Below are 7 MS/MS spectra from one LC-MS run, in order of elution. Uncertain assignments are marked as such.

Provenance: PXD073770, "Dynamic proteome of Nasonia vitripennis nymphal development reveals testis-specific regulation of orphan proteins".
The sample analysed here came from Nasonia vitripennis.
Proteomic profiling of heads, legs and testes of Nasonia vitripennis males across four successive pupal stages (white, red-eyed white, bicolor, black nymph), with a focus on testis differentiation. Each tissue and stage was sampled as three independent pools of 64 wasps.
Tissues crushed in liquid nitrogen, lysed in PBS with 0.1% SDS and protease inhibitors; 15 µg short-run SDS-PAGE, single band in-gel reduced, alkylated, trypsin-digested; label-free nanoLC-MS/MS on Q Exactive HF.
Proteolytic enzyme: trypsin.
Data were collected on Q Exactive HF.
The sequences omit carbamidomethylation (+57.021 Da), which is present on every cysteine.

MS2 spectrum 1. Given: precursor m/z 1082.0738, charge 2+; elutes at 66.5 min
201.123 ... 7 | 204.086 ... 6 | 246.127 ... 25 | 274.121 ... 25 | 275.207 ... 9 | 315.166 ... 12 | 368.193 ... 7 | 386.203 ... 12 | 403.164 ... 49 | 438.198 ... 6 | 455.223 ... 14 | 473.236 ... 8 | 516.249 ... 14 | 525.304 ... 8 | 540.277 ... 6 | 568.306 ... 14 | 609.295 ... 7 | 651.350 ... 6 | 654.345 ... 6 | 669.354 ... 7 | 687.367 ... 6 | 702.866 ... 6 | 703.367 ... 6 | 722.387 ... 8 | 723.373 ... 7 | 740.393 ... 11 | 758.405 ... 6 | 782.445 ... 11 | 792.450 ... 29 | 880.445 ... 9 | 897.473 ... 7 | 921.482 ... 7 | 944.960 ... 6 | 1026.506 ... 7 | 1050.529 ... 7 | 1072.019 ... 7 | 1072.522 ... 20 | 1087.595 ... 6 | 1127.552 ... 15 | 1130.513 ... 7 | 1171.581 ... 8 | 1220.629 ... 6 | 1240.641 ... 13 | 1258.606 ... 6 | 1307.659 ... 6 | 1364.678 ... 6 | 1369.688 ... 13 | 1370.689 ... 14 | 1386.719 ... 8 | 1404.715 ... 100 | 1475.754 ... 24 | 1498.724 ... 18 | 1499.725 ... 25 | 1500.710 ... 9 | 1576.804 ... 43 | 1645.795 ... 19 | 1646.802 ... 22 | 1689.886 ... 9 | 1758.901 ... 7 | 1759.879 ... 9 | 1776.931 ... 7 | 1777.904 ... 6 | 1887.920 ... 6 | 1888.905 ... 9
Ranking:
1) SLNASITAPSGLEEPCFLKK picked at isotope +1 (prob. 90%)
Peak assignments: 275.207 is y2 | 792.450 is y6 | 921.482 is y7 | 1050.529 is y8 | 1220.629 is y10 | 1307.659 is y11 | 654.345 is y11²⁺ | 1404.715 is y12 | 702.866 is y12²⁺ | 1475.754 is y13 | 1576.804 is y14 | 1689.886 is y15 | 1776.931 is y16 | 201.123 is b2 | 315.166 is b3 | 386.203 is b4 | 473.236 is b5 | 687.367 is b7 | 758.405 is b8 | 1370.689 is b14 | 1887.920 is b18 | 1386.719 is y12-H2O | 1758.901 is y16-H2O | 1759.879 is y16-NH3 | 880.445 is y16-NH3²⁺ | 368.193 is b4-H2O | 455.223 is b5-H2O | 568.306 is b6-H2O | 669.354 is b7-H2O | 740.393 is b8-H2O | 703.367 is y12²⁺ isotope

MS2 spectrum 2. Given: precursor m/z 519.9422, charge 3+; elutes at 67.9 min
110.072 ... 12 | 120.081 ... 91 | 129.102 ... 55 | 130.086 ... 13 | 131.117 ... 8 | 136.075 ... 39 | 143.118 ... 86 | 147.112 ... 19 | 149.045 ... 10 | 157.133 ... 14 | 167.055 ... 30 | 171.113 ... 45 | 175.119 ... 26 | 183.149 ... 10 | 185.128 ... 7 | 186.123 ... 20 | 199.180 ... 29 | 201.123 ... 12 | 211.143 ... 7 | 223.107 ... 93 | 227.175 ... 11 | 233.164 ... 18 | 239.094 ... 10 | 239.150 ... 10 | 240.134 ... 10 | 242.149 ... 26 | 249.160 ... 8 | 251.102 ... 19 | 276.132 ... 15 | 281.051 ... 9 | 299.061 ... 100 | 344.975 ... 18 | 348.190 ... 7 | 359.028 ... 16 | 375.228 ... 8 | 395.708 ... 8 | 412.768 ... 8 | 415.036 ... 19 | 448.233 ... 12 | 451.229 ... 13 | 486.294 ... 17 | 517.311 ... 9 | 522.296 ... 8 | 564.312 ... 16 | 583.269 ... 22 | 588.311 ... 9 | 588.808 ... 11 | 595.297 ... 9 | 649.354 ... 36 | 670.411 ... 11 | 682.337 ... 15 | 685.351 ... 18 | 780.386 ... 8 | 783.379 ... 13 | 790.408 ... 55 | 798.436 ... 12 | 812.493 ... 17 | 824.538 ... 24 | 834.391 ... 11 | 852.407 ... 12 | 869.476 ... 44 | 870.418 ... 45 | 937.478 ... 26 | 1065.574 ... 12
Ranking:
1) SYIQKFPELFER picked at isotope +1 (prob. 99%)
Peak assignments: 175.119 is y1 | 451.229 is y3 | 564.312 is y4 | 790.408 is y6 | 395.708 is y6²⁺ | 937.478 is y7 | 1065.574 is y8 | 251.102 is b2 | 588.311 is y9-H2O²⁺ | 588.808 is y9-NH3²⁺ | 223.107 is a2 | 517.311 is internal-IQKF | 120.081 is imm F | 136.075 is imm Y

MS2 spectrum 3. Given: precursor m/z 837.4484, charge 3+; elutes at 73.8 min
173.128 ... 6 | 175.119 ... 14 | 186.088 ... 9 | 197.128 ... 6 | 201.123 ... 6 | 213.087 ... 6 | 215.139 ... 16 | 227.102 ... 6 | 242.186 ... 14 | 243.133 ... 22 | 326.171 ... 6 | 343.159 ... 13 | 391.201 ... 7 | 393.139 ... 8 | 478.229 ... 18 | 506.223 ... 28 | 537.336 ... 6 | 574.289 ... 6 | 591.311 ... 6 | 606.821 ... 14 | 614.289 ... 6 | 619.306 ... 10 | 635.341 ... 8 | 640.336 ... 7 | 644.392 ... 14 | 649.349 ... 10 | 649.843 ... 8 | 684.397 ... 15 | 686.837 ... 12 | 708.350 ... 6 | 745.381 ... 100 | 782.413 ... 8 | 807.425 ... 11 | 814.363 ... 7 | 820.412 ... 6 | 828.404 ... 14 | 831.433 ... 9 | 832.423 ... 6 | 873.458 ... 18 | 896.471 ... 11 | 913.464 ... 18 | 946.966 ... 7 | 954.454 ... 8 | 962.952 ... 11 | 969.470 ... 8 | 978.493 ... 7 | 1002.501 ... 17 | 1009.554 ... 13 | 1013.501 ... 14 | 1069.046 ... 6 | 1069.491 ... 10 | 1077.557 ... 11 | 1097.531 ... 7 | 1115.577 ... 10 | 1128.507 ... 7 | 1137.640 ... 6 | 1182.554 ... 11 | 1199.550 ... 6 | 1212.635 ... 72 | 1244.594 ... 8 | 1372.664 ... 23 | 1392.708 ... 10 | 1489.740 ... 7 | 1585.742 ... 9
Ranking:
1) ELLKAEPDLKCPLENDAWLVR picked at isotope +1 (prob. 99%)
Peak assignments: 175.119 is y1 | 644.392 is y5 | 873.458 is y7 | 1002.501 is y8 | 1115.577 is y9 | 1212.635 is y10 | 606.821 is y10²⁺ | 1372.664 is y11 | 686.837 is y11²⁺ | 807.425 is y13²⁺ | 913.464 is y15²⁺ | 1013.501 is y17²⁺ | 1077.557 is y18²⁺ | 243.133 is b2 | 684.397 is b6 | 896.471 is b8 | 1009.554 is b9 | 1137.640 is b10 | 649.349 is b11²⁺ | 969.470 is y16-NH3²⁺ | 1069.046 is y18-NH3²⁺ | 537.336 is b5-H2O | 640.336 is b11-H2O²⁺ | 215.139 is a2 | 831.433 is precursor-NH3³⁺ | 213.087 is internal-PD | 227.102 is internal-EP | 242.186 is internal-LK | 326.171 is internal-PDL

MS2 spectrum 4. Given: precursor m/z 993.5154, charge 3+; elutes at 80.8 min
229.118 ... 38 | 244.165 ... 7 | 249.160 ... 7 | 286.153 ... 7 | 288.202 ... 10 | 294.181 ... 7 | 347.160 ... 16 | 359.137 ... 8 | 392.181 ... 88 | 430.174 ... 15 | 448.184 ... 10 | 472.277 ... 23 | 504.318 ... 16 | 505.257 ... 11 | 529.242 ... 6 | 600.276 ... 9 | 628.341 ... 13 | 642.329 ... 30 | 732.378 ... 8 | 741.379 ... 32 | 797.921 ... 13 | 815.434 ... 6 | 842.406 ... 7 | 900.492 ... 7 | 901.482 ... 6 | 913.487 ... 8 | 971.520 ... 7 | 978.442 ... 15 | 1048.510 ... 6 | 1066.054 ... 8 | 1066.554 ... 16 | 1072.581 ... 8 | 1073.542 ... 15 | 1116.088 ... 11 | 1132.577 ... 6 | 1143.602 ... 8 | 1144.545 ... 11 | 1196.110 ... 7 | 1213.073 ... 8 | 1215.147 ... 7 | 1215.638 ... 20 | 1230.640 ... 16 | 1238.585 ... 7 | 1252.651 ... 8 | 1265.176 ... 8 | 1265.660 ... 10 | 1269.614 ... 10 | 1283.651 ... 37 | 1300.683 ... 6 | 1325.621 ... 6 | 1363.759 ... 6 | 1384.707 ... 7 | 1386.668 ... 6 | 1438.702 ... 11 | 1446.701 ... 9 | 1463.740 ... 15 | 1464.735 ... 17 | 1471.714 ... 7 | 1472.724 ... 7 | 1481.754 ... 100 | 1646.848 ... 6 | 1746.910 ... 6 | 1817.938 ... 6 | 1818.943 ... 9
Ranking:
1) SMSAAVAQVAEIATN[Deamidated]STLSATANATANGKPK picked at isotope +2 (prob. 50%)
2) SMSAAVAQVAEIATNSTLSATANATANGKPK picked at isotope +3 (prob. 30%)
3) SMSAAVAQ[Deamidated]VAEIATNSTLSATANATANGKPK picked at isotope +2 (prob. 10%)
Either deamidation, or the instrument picked a heavier isotope.
Peak assignments under the best match: 244.165 is y2 | 900.492 is y9 | 971.520 is y10 | 1072.581 is y11 | 1143.602 is y12 | 1230.640 is y13 | 1646.848 is y17 | 1818.943 is y19 | 1066.554 is y22²⁺ | 1116.088 is y23²⁺ | 1215.638 is y25²⁺ | 1265.176 is y26²⁺ | 1300.683 is y27²⁺ | 448.184 is b5 | 359.137 is b4-H2O | 430.174 is b5-H2O | 529.242 is b6-H2O | 600.276 is b7-H2O

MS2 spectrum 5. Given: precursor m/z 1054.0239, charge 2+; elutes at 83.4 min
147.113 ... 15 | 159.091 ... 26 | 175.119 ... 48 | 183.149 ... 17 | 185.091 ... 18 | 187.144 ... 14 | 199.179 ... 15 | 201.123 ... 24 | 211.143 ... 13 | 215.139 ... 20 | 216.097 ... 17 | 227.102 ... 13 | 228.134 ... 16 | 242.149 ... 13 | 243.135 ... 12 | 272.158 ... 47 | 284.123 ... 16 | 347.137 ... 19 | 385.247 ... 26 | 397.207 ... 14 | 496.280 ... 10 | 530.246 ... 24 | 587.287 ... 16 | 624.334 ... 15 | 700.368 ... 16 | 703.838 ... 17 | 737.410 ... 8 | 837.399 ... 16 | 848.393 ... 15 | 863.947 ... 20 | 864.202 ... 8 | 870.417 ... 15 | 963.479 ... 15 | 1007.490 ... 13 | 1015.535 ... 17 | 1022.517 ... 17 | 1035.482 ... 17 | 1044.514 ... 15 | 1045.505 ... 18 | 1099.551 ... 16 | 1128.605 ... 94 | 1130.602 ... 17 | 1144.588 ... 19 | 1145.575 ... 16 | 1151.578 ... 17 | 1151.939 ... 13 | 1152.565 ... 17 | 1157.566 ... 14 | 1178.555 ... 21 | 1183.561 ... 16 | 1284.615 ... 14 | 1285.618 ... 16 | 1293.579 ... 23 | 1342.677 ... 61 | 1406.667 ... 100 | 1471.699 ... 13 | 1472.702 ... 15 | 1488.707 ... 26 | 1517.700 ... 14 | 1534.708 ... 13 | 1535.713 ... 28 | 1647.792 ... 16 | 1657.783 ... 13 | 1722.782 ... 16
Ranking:
1) SAIIWEPSGSAGIWSEIM[Oxidation]R picked at isotope +1 (prob. 60%)
2) SAIIWEPSGSAGIW[Oxidation]SEIMR picked at isotope +1 (prob. 25%)
3) something else (prob. 15%)
Same sequence; the site is what is uncertain.
Peak assignments under the best match: 175.119 is y1 | 837.399 is y6 | 1007.490 is y8 | 1406.667 is y13 | 703.838 is y13²⁺ | 1535.713 is y14 | 272.158 is b3 | 385.247 is b4 | 700.368 is b6 | 1099.551 is b11 | 1342.677 is y13-CH4SO | 1517.700 is y14-H2O | 1657.783 is y15-CH4SO | 1044.514 is precursor-H2O²⁺ | 216.097 is internal-GSA | 242.149 is internal-AGI | 159.091 is imm W

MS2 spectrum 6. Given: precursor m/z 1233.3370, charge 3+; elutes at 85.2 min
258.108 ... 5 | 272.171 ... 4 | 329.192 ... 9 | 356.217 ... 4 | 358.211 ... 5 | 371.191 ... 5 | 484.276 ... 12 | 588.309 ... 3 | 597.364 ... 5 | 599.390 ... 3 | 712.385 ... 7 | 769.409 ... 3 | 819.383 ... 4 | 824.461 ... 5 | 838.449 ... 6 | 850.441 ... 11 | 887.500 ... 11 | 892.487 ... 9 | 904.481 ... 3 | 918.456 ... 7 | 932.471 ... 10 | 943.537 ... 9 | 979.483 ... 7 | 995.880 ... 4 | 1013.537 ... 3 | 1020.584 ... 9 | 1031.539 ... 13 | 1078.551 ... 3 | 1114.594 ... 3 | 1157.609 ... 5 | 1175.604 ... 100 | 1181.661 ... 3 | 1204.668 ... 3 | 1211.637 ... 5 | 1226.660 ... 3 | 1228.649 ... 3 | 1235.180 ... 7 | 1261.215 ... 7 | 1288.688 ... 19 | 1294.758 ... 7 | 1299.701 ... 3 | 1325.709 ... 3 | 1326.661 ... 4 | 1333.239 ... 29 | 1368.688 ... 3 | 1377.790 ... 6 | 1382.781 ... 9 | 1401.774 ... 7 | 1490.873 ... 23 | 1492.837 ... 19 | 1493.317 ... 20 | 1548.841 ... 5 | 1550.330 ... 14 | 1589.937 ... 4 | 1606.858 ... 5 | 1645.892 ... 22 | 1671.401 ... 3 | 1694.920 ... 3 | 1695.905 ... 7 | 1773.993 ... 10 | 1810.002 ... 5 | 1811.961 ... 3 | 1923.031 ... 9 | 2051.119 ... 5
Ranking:
1) LLEQIDGYVPVPVRDLDKPFLLPVEGTYSIPGR picked at isotope +2 (prob. 99%)
Peak assignments: 329.192 is y3 | 850.441 is y8 | 979.483 is y9 | 1078.551 is y10 | 1175.604 is y11 | 588.309 is y11²⁺ | 1288.688 is y12 | 1401.774 is y13 | 1548.841 is y14 | 1645.892 is y15 | 1773.993 is y16 | 887.500 is y16²⁺ | 1235.180 is y22²⁺ | 1333.239 is y24²⁺ | 1382.781 is y25²⁺ | 1550.330 is y28²⁺ | 1606.858 is y29²⁺ | 356.217 is b3 | 484.276 is b4 | 597.364 is b5 | 712.385 is b6 | 769.409 is b7 | 932.471 is b8 | 1031.539 is b9 | 1694.920 is b15 | 1923.031 is b17 | 2051.119 is b18 | 1204.668 is b21²⁺ | 1261.215 is b22²⁺ | 1013.537 is b9-H2O | 904.481 is a8 | 1226.660 is precursor-H2O³⁺ | 258.108 is internal-EQ | 358.211 is internal-PFL | 371.191 is internal-LEQ

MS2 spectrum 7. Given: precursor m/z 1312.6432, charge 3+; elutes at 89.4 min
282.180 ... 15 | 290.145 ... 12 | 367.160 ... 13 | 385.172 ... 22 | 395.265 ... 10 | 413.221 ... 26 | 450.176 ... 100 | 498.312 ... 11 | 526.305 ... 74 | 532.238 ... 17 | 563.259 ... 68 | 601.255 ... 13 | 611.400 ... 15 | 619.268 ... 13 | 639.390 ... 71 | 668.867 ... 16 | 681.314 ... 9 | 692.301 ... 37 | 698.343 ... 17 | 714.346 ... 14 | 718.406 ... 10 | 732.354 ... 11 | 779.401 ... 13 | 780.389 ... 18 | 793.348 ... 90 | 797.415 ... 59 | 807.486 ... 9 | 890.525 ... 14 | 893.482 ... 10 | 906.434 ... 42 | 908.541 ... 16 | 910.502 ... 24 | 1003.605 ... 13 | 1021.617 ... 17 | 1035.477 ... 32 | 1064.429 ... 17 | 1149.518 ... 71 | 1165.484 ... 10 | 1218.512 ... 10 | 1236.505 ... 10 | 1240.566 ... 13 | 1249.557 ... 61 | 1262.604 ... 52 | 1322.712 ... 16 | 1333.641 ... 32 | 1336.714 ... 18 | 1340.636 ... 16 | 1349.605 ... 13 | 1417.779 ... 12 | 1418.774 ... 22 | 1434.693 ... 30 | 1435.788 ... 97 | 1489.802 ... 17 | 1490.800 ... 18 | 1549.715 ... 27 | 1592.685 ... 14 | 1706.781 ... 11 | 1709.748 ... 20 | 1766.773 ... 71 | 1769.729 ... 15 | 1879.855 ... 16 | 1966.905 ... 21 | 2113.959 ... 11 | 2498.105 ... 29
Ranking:
1) IPIAMIPATISNNVPGTEFSLGCDTALNEITEICDR picked at isotope +3 (prob. 99%)
Peak assignments: 290.145 is y2 | 450.176 is y3 | 563.259 is y4 | 692.301 is y5 | 793.348 is y6 | 906.434 is y7 | 1035.477 is y8 | 1149.518 is y9 | 1262.604 is y10 | 1333.641 is y11 | 1434.693 is y12 | 1549.715 is y13 | 1709.748 is y14 | 1766.773 is y15 | 1879.855 is y16 | 1966.905 is y17 | 2113.959 is y18 | 2498.105 is y22 | 1249.557 is y22²⁺ | 395.265 is b4 | 526.305 is b5 | 639.390 is b6 | 807.486 is b8 | 908.541 is b9 | 1021.617 is b10 | 1336.714 is b13 | 1435.788 is b14 | 1240.566 is y22-H2O²⁺ | 890.525 is b9-H2O | 1003.605 is b10-H2O | 1417.779 is b14-H2O | 1418.774 is b14-NH3 | 498.312 is a5 | 282.180 is internal-PIA | 385.172 is internal-PGTE | 413.221 is internal-PIAM | 532.238 is internal-PGTEF | 619.268 is internal-PGTEFS